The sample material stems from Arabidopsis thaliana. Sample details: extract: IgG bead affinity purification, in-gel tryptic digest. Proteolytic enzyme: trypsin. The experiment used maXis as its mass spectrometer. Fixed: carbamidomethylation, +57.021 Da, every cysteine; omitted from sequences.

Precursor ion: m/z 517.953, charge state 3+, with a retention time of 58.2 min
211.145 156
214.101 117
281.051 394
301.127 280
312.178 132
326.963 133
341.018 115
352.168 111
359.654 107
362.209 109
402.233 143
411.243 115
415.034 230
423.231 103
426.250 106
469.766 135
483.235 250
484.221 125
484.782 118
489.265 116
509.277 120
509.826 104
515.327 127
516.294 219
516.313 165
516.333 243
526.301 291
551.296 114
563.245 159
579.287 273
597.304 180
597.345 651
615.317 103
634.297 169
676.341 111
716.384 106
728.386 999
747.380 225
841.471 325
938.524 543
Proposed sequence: WNLSLPIMATLHR
Match confidence: confident, 99%
Not ruled out: n/a
Modified residues: none; Molecular formula: C71H114N20O17S; Monoisotopic mass: 1550.8392 Da; Share of listed intensity explained: 47%; Bonds covered: 6 of 12; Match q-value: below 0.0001; Measured neutral mass: 1550.837 Da; Order taken from the database: W1-N2, L3-L5, A9-L11, H12-R13
Identified fragments:
y6 728.39
y5 597.35
y8 938.52
y7 841.47
b2 301.13
b4-H2O 483.24
b5-NH3 597.30
int. LP 211.15
y8^2 469.77
y2 312.18
b4-NH3 484.22
int. ATLH 423.23